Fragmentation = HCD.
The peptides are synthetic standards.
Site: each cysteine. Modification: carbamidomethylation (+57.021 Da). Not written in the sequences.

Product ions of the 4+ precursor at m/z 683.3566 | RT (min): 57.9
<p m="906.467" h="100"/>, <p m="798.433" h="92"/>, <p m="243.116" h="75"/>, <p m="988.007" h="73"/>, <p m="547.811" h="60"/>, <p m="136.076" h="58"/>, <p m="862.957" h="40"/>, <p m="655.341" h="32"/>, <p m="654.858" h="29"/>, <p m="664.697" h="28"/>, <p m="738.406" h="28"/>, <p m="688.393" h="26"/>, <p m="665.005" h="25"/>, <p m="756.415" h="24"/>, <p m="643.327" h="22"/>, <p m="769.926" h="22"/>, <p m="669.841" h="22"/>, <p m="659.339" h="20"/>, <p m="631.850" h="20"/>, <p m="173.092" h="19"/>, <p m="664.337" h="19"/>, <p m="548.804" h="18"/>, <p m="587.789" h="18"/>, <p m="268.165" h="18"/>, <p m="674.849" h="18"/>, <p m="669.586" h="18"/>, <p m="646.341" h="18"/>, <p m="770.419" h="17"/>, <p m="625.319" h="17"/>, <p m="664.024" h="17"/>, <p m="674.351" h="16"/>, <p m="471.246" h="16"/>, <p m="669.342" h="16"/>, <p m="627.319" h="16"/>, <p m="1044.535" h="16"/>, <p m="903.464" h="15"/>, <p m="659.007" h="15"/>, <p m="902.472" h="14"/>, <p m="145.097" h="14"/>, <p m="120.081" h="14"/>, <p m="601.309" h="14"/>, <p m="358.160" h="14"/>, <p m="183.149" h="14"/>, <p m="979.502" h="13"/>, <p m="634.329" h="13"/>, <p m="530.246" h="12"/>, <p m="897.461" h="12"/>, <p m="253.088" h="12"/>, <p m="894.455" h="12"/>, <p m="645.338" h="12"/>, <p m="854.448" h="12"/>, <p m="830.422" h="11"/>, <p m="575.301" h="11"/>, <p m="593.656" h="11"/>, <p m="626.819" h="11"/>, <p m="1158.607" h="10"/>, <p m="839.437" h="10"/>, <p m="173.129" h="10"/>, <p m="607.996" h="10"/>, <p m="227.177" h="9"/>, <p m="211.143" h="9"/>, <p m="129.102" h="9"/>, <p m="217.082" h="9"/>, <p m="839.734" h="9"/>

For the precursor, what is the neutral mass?
From (m/z − 1.00728) × 4 we get 2729.397 Da.

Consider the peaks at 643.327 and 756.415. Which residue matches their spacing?
The spacing of 113.088 matches leucine or isoleucine (L/I), whose residue mass is 113.084.

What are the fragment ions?
- 120.081: F immonium
- 129.102: y1-H2O
- 136.076: Y immonium
- 145.097: a2
- 173.092: b2
- 217.082: SE internal
- 227.177: LL internal
- 268.165: b3-H2O
- 358.160: IED internal
- 471.246: IEDL internal
- 530.246: b5
- 575.301: y9 2+
- 625.319: b6-H2O
- 631.850: y10 2+
- 643.327: b6
- 659.007: y16 3+
- 659.339: y16 3+ isotope
- 688.393: y11 2+
- 738.406: b7-H2O
- 756.415: b7
- 769.926: y12 2+
- 798.433: y13 2+
- 854.448: y14-NH3 2+
- 862.957: y14 2+
- 897.461: y15-H2O 2+
- 906.467: y15 2+
- 979.502: y16-NH3 2+
- 988.007: y16 2+
- 1044.535: y17 2+
- 1158.607: y19 2+

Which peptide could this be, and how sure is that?
- ATIEDLLYSEGYLLFYHKQGLEK, probability 99%

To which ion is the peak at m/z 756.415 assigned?
m/z 756.415: b7, the first 7 residues (ATIEDLL), charge 1+.

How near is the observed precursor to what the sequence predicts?
From the calculated m/z, 683.3561, an error of +0.8 ppm follows.

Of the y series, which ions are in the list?
y9, y10, y11, y12, y13, y14, y15, y16, y17 and y19.

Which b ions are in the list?
b2, b5, b6 and b7.